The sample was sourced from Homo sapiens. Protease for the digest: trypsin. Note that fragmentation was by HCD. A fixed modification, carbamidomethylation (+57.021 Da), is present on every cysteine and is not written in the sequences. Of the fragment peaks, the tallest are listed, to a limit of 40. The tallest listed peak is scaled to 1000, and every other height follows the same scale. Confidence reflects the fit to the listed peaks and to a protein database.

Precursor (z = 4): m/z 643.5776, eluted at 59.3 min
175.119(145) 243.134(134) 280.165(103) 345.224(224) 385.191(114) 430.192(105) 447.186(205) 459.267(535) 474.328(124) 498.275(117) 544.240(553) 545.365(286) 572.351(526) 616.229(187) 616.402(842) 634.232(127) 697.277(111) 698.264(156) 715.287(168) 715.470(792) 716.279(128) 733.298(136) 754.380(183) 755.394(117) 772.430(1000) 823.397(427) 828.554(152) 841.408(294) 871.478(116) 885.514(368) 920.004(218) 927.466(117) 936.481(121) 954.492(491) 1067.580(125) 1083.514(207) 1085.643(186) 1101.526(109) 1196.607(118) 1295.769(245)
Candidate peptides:
#1 ETNSDSVPPGYEPISLLEALNGLR | 90%
PTMs: none | Elemental formula: C112H179N29O40 | Error: -2.0 ppm | Backbone bonds with an ion: 10 of 23 | Protein match: E3 ubiquitin-protein ligase MGRN1 (MGRN1, O60291) | Taxon: Homo sapiens
Annotated peaks: 772.430: y7; 544.240: PPGYE internal; 459.267: y4; 572.351: y5; 885.514: y8; 1295.769: y12; 345.224: y3; 920.004: y17++; 447.186: PGYE internal; 715.287: b7-H2O; 175.119: y1; 733.298: b7; 243.134: LE internal; 716.279: b7-NH3; 634.232: b6; 871.478: y16++